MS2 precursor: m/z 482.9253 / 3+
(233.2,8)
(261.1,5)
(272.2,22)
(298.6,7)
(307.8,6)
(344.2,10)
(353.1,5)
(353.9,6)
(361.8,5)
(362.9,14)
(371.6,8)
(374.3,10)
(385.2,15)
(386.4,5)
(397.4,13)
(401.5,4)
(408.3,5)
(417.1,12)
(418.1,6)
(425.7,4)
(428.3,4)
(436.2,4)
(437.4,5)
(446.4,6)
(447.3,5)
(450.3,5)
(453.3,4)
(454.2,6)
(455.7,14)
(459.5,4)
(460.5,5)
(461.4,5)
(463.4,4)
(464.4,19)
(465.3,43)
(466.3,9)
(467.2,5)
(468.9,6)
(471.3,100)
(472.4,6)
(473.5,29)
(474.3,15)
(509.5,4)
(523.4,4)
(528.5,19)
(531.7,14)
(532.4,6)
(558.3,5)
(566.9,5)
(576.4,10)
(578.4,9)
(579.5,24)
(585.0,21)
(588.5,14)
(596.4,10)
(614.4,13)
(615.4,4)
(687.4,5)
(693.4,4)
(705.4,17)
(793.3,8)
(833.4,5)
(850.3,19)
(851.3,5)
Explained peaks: 272.2: y2+ +PR; 385.2: y3+ +I; 614.4: y5+ +QT; 436.2: y7++ +EQ; 261.1: b2+ +M[Oxidation]L; 374.3: b3+ +L; 576.4: b5+ +TT; 705.4: b6+ +E; 833.4: b7+ +Q; 417.1: b7++; 531.7: b9++ +QT; 588.5: b10++ +I; 596.4: y5-H2O+; 528.5: y9-H2O++; 585.0: y10-H2O++; 558.3: b5-H2O+; 344.2: b6-H2O++; 579.5: b10-H2O++; 233.2: a2+; 615.4: y5+ isotope
Proposed sequence: M[Oxidation]LLTTEQQTIPR, 99%
Molecular formula: C61H107N17O21S
Calculated monoisotopic mass: 1445.7548 Da
Precursor error: -0.5 ppm
Explained intensity: 35%
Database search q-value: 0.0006
Precursor neutral mass: 1445.754 Da
Order taken from the database: M1-L2, Q8-T9, P11-R12

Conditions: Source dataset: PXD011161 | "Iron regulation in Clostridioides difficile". Sample organism: Clostridioides difficile 050-P50-2011. The sample: material: cells (cytoplasmic proteome); genotype: wild type; treatment: low iron; dose: 0.2 µM iron; time: exponential growth phase; medium: Clostridium difficile minimal medium (CDMM). Protease for the digest: trypsin. Acquisition details: instrument LTQ Orbitrap Elite, fragmentation CID. Fragment m/z values are accurate only to about 0.5.